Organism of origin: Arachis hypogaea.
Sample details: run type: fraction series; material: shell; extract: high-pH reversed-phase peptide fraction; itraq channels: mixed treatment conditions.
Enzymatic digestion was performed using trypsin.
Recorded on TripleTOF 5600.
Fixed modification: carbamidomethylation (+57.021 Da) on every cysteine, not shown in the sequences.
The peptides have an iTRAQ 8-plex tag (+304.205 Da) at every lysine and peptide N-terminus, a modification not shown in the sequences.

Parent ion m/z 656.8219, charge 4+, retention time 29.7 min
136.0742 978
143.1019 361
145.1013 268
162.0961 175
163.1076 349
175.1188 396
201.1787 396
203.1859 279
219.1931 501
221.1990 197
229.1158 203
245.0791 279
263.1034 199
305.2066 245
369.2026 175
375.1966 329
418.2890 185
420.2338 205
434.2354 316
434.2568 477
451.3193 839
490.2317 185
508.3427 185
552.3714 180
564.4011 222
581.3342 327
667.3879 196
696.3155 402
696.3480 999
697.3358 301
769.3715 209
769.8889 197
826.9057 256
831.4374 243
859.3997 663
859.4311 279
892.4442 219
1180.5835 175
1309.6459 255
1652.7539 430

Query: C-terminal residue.
Arginine (R).

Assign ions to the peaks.
696.35 = b3 | 136.07 = immonium Y | 859.40 = b4 | 434.26 = b1 | 175.12 = y1 | 375.20 = y3 | 581.33 = b2 | 826.91 = y11^2+ | 1309.65 = y8 | 769.37 = y10^2+ | 490.23 = y4

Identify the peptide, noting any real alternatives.
EFDYLDEVEEKEDAER (99%)

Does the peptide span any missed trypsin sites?
Cleavage was missed after K11, for a total of 1.

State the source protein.
Import inner membrane translocase subunit (Ahy_A10g048863, A0A445B616), residues 328 to 343 (not unique: other genes encoding it, 1).